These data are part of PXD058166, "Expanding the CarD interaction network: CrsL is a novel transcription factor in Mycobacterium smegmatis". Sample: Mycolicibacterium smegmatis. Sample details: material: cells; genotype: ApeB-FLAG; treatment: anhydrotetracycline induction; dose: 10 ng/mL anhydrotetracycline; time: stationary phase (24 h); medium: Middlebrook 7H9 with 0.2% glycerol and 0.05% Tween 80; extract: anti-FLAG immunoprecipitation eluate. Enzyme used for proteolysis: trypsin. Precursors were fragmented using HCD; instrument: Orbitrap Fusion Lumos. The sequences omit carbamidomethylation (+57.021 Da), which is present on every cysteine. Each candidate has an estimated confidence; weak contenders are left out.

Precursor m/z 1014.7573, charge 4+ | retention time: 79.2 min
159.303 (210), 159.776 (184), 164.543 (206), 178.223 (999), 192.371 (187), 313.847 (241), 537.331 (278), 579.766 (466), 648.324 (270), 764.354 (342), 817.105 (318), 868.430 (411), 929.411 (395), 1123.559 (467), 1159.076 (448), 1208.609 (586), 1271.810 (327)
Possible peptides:
1. ARPCDLTDLDAIDALVAEIESDHGGLDILVNNAGHSIR (60%)
2. other (40%)
Observed mass: 4055.000 Da
Assignments: 764.354 b14++, 868.430 y8, 929.411 b8, 1123.559 y21++, 1159.076 y22++, 1208.609 y23++